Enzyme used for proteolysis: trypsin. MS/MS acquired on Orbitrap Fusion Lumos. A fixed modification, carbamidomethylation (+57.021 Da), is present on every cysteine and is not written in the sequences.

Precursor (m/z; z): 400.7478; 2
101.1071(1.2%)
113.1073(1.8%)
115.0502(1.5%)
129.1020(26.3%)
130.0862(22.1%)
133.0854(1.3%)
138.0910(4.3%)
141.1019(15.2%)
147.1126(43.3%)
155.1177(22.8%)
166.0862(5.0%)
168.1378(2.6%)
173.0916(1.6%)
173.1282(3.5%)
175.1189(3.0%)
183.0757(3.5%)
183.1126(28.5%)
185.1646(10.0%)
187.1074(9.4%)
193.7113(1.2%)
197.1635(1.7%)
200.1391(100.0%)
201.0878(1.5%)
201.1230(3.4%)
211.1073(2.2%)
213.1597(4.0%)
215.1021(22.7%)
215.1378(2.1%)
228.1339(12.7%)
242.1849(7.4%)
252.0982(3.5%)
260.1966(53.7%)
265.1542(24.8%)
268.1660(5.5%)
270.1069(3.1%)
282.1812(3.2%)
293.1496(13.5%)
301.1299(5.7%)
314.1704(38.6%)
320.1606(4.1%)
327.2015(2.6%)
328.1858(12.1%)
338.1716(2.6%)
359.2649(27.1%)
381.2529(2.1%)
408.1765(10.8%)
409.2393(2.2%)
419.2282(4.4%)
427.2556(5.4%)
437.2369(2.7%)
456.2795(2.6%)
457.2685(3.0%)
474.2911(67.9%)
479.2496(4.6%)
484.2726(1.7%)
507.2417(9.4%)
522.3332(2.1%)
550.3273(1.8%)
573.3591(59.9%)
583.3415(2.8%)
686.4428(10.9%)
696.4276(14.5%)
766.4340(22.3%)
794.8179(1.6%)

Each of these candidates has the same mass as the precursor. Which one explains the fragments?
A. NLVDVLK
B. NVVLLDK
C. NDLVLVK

Candidate A.

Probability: 99%
Assigned peaks: 200.1391 = a2+, 474.2911 = y4+, 573.3591 = y5+, 260.1966 = y2+, 147.1126 = y1+, 314.1704 = VDV internal, 359.2649 = y3+, 129.1020 = y1-H2O+, 215.1021 = VD internal, 130.0862 = y1-NH3+, 228.1339 = b2+, 328.1858 = LVD internal, 686.4428 = y6+, 185.1646 = LV-CO internal, 187.1074 = VD-CO internal, 242.1849 = y2-H2O+, 427.2556 = LVDV internal, 213.1597 = LV internal, 457.2685 = y4-NH3+, 327.2015 = b3+, 456.2795 = y4-H2O+, 211.1073 = b2-NH3+, 101.1071 = K immonium